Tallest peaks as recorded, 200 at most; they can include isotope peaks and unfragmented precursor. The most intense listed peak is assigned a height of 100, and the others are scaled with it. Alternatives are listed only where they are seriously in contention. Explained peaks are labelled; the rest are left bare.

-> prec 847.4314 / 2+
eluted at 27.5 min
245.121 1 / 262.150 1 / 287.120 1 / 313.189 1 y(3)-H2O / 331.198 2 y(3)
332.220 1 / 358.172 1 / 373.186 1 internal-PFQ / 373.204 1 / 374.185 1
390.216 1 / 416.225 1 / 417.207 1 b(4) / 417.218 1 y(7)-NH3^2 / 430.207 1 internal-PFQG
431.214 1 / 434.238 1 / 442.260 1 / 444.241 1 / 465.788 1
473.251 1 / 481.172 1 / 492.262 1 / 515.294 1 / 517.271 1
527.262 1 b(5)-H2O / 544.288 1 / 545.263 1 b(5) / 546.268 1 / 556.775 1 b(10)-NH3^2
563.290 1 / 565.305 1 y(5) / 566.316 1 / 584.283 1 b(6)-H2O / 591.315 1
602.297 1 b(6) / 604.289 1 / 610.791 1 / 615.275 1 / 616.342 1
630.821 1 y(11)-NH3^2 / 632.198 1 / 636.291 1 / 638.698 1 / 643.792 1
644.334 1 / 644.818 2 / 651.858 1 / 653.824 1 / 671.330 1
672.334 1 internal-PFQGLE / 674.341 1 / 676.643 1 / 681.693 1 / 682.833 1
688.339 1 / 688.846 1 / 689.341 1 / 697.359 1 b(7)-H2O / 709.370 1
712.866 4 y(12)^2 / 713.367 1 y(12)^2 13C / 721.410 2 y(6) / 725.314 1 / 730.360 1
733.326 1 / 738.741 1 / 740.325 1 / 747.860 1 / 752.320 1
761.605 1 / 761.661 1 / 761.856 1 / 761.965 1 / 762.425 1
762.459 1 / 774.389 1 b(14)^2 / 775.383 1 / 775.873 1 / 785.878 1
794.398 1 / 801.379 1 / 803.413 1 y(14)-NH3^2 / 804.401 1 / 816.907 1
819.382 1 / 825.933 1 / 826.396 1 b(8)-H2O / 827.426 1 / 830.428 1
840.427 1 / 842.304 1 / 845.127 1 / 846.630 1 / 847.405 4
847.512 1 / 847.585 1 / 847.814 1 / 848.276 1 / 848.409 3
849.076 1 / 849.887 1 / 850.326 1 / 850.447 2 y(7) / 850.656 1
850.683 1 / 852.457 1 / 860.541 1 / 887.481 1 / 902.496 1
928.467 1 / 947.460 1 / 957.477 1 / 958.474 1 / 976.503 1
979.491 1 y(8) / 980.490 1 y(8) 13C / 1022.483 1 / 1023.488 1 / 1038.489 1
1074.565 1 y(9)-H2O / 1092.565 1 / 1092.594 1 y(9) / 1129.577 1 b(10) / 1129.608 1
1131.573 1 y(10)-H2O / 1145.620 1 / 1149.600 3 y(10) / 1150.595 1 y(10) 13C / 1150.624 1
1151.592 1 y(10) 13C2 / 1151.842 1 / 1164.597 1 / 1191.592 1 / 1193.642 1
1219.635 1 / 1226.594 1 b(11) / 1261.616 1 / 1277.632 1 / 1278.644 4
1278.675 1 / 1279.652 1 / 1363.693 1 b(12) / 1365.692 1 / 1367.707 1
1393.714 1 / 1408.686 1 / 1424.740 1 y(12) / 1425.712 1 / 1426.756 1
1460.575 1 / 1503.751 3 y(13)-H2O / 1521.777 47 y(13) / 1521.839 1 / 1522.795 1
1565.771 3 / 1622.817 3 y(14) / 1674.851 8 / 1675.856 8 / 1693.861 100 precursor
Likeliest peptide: ATPFQGLEERPHPSK [firm]
PTMs: none
Precursor mass error: -6.0 ppm
Share of listed intensity explained: 70%
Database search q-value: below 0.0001
Source protein: Carboxypeptidase N subunit 2 (zgc:153913, A0A1S3QZ02)
Residues: 459-473
Precursor neutral mass: 1692.848 Da

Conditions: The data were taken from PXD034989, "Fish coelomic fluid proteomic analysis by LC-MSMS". Peptides were produced with trypsin as the protease. Mass spectrometer: timsTOF Pro.